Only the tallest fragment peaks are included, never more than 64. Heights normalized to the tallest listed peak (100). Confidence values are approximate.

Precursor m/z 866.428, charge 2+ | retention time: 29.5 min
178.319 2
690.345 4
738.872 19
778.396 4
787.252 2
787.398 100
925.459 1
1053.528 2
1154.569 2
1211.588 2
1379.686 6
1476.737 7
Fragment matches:
690.345,y15²⁺
738.872,y16²⁺
778.396,y17-H2O²⁺
787.398,y17²⁺
925.459,y9
1053.528,y11
1154.569,y12
1211.588,y13
1379.686,y15
1476.737,y16
Leading candidate: SAPPPAGTGASSSTSSLTR
Confidence: high, 90%
Molecular formula: C70H118N22O29
Calculated mass: 1730.8435 Da
Share of listed intensity explained: 97%
Backbone bonds with an ion: 7 of 18
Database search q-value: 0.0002
Residues whose order the peaks leave open: S1-A2, P5-A6, G9-A10, S11-R19

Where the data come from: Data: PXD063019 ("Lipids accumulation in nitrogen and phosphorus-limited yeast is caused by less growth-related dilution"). The study covers Yarrowia lipolytica and Rhodotorula toruloides. Sample conditions: strain: IFO0880; material: cells; method: label-free data-dependent acquisition, Orbitrap Fusion Lumos. Protein cleavage by trypsin. How were the ions fragmented? By HCD.